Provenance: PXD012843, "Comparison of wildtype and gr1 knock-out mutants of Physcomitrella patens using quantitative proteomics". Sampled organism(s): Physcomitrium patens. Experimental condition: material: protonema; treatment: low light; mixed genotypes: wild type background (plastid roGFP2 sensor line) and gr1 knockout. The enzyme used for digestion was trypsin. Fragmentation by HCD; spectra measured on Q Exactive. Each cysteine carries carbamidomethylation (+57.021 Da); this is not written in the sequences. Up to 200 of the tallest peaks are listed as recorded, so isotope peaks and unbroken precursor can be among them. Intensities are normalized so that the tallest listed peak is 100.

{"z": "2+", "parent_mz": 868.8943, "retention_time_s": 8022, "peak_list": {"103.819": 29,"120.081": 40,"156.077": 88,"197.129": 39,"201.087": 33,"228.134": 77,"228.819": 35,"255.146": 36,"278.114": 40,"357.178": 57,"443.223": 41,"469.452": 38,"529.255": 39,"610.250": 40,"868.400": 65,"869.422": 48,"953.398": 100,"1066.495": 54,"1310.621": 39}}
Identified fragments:
| m/z | ion |
|---|---|
| 156.077 | y1 |
| 201.087 | int. EA |
| 228.134 | b3 |
| 255.146 | y2 |
| 357.178 | b4 |
| 443.223 | y4 |
| 953.398 | y8 |
| 1066.495 | y9 |
Matches: {"AGVEAENLAEM[Oxidation]YTSVH": "probable, 90%"}
PTMs: oxidation on M11 | Theoretical neutral mass: 1735.7723 Da | Mass error: +1.0 ppm | Matched intensity: 52% | Backbone bonds with an ion: 7 of 15 | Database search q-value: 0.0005 | From protein: Large ribosomal subunit protein uL18 C-terminal eukaryotes domain-containing protein (LOC112288928, A9TXS7) | Neutral mass: 1735.774 Da | Specificity: one end was not made by the enzyme | Stretches of unproven order: A1-V3, A5-N7, A9-Y12, T13-S14